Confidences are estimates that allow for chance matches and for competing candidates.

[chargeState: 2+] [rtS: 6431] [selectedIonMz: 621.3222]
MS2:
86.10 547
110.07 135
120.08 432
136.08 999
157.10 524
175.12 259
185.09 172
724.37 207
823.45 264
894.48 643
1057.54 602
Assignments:
| m/z | ion |
|---|---|
| 175.12 | y1 +R |
| 724.37 | y5 |
| 823.45 | y6 +V |
| 894.48 | y7 +A |
| 1057.54 | y8 +Y |
| 185.09 | b2 +SP |
| 157.10 | a2 |
| 86.10 | Imm-L/I |
| 136.08 | Imm-Y |
What it could be: {"SPYAVC(+57.02)YLIR": "99%"}
Modified residues: carbamidomethylation on C6
Chemical formula: C57H88N14O15S
Calculated mass: 1240.6274 Da
Precursor mass error: +1.9 ppm
Bonds covered: 5 of 9
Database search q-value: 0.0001
Species: Caenorhabditis elegans
Observed mass: 1240.630 Da

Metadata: Material from Caenorhabditis elegans was analysed. The sample: material: whole animals, neuronal proteins labelled by TurboID; genotype: pkc-1(nj3) loss of function; pan-neuronal TurboID; time: young adult; extract: streptavidin-enriched proteins, total peptides. Proteolytic enzyme: trypsin. Instrument and fragmentation method: Q Exactive HF, HCD.